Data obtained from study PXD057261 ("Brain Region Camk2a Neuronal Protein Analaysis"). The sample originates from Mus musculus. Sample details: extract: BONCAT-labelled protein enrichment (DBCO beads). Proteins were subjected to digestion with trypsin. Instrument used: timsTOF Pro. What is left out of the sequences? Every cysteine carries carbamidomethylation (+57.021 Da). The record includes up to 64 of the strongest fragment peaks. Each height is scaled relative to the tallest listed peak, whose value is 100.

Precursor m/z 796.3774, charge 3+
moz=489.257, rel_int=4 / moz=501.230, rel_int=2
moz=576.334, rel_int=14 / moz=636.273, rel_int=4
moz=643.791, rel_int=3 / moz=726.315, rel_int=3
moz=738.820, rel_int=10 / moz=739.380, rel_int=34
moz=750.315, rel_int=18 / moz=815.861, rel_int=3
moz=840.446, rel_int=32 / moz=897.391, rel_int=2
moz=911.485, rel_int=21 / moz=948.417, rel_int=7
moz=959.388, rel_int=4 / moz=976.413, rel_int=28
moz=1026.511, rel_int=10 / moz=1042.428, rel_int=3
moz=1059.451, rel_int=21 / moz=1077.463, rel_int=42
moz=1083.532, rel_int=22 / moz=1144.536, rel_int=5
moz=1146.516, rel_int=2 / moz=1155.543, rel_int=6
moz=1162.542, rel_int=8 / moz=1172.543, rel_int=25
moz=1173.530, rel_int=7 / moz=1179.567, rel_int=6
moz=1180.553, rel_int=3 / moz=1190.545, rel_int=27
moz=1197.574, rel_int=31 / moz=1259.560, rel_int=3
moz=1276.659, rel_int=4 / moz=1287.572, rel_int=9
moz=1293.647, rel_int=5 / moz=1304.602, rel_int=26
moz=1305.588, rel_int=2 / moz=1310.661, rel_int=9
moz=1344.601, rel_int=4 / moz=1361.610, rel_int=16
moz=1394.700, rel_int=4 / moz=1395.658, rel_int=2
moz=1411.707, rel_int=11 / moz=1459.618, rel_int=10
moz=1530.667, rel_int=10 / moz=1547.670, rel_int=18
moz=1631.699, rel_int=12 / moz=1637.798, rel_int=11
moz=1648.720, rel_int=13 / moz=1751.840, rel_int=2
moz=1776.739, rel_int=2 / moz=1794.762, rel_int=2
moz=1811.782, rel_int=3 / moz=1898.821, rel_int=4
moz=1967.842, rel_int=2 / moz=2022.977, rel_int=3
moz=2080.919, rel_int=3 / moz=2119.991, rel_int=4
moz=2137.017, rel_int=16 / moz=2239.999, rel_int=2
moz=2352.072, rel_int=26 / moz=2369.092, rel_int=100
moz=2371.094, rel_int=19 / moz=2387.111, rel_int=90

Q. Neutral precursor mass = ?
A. Neutral mass = 3 × (m/z − 1.00728) = 2386.110 Da.

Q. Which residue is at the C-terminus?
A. K, that is, lysine.

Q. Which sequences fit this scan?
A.
* SYNDRNPETLNGDATYSSLAAK (near certain)

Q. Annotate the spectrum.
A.
576.334: y6+
636.273: b5+
643.791: b11-H2O++
738.820: b13++
750.315: b6+
815.861: b15-H2O++
840.446: y8+
897.391: b16-H2O++
911.485: y9+
948.417: a8+
959.388: b8-NH3+
976.413: b8+
1026.511: y10+
1059.451: b9-H2O+
1077.463: b9+
1083.532: y11+
1162.542: a10+
1172.543: b10-H2O+
1179.567: y12-H2O+
1180.553: y12-NH3+
1190.545: b10+
1197.574: y12+
1287.572: b11-NH3+
1310.661: y13+
1361.610: b12+
1411.707: y14+
1459.618: b13-NH3+
1547.670: b14+
1631.699: b15-NH3+
1637.798: y16+
1648.720: b15+
1751.840: y17+
1794.762: b16-NH3+
1811.782: b16+
1898.821: b17+
1967.842: b18-H2O+
2022.977: y19+
2080.919: b19-H2O+
2119.991: y20-NH3+
2137.017: y20+
2387.111: prec+

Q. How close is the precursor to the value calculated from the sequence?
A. The theoretical m/z is 796.3752, which gives an error of +2.8 ppm.